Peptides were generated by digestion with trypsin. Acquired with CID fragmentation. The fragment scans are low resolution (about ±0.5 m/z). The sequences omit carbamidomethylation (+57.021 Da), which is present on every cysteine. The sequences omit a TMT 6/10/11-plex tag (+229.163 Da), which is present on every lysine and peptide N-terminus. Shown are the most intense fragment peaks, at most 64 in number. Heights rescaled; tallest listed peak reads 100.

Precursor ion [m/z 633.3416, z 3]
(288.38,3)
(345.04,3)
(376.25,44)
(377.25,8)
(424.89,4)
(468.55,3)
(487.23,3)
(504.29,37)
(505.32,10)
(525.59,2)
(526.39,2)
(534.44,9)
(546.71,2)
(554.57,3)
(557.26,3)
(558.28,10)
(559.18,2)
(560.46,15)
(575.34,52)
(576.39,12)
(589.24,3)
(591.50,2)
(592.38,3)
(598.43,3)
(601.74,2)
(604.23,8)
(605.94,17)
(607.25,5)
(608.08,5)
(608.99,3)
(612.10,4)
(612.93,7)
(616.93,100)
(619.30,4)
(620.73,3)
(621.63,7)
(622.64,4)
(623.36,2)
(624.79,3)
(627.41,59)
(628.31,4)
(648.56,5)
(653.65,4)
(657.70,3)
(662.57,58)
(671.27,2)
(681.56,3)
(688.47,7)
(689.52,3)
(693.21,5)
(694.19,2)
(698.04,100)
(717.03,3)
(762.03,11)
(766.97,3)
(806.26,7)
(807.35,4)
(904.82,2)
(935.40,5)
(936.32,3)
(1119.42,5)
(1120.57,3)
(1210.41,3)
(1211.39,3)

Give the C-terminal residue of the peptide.
Lysine (K).

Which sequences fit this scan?
VNSYIEDCIAQK - 0.99

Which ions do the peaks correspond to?
b(10)++ 698.04
prec-H2O+++ 627.41
b(9)++ 662.57
y(3) 575.34
y(1) 376.25
y(2) 504.29
b(8)++ 605.94
y(3) iso1 576.39
b(11)++ 762.03
y(3)-NH3 558.28
y(2) iso1 505.32
y(1) iso1 377.25
y(4) 688.47
b(6) 935.40
y(2)-NH3 487.23
y(4) iso1 689.52
b(6) iso1 936.32
y(7)++ 546.71
y(3)-NH3 iso1 559.18

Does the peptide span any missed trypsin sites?
Zero.

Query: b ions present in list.
b6, b8, b9, b10 and b11.

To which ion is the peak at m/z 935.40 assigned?
Peak m/z 935.40 -> b(6): the first 6 residues (VNSYIE), charge 1+.